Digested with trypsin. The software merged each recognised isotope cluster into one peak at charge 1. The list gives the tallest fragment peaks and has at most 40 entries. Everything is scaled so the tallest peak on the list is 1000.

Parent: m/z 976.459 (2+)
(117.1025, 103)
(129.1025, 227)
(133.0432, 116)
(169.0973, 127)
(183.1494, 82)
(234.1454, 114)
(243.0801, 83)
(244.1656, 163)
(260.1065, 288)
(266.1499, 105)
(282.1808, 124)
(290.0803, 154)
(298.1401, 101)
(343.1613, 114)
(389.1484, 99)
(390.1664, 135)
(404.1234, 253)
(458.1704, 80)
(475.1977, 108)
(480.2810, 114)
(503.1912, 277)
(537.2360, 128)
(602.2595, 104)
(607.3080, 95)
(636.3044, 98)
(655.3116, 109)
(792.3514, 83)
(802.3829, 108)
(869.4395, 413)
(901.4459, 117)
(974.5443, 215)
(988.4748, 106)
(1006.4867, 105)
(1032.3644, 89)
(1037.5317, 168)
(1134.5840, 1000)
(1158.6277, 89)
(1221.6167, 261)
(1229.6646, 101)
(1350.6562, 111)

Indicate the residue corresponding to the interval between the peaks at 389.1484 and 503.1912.
The separation is 114.0428, consistent with asparagine (N) at residue mass 114.0429.

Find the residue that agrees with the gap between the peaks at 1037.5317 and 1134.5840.
That is a gap of 97.0523, so it matches proline (P) (residue mass 97.0528).

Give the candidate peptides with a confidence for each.
VC[Carbamidomethyl]ENVESPPAPYEFVSK (prob. 0.99)

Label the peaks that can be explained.
* 129.1025 = y1-H2O
* 133.0432 = imm. C(cam)
* 169.0973 = internal PA
* 234.1454 = y2
* 260.1065 = b2
* 266.1499 = internal PPA
* 290.0803 = internal C[Carbamidomethyl]E
* 343.1613 = internal ENV
* 389.1484 = b3
* 390.1664 = internal PYE
* 404.1234 = internal C[Carbamidomethyl]EN
* 475.1977 = a4
* 480.2810 = y4
* 503.1912 = b4
* 537.2360 = internal PYEF
* 602.2595 = b5
* 636.3044 = internal PYEFV
* 655.3116 = internal PPAPYE
* 869.4395 = y7
* 1037.5317 = y9
* 1134.5840 = y10
* 1221.6167 = y11
* 1350.6562 = y12